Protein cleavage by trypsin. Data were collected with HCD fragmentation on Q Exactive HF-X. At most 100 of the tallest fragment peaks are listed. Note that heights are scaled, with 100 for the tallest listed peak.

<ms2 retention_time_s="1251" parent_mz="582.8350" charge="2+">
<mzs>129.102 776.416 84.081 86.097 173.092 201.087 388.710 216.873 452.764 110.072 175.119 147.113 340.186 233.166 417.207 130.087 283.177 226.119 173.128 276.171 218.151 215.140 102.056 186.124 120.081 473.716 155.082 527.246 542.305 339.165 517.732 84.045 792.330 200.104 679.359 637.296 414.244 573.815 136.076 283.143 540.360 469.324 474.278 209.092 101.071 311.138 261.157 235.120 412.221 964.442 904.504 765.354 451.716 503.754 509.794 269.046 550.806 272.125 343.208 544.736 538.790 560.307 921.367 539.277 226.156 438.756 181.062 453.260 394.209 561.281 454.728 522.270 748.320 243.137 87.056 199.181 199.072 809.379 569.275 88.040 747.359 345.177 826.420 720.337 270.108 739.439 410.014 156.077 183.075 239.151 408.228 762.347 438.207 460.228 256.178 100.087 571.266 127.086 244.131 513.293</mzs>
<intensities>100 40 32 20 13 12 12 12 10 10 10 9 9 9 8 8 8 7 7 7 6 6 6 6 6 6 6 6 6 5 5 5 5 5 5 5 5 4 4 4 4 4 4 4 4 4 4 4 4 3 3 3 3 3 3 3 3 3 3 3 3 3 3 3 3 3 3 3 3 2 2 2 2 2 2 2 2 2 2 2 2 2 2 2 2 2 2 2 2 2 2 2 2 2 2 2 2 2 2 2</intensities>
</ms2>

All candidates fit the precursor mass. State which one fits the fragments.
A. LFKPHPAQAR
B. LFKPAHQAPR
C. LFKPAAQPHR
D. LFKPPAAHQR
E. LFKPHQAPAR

Which one? E, LFKPHQAPAR. A count of matched b and y ions gives 9 for A, 9 for B, 8 for C, 8 for D and 11 for E.

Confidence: 99%
Matched peaks: {"imm(Q-NH3)": 84.045, "imm(K-NH3)": 84.081, "imm(L/I)": 86.097, "imm(Q)": 101.071, "imm(H)": 110.072, "imm(F)": 120.081, "y(1)": 175.119, "a(2)": 233.166, "b(2)": 261.157, "y(6)^2+": 340.186, "y(3)": 343.208, "y(7)^2+": 388.710, "y(4)": 414.244, "y(8)^2+": 452.764, "y(5)": 542.305, "y(6)": 679.359, "y(7)": 776.416, "y(8)": 904.504}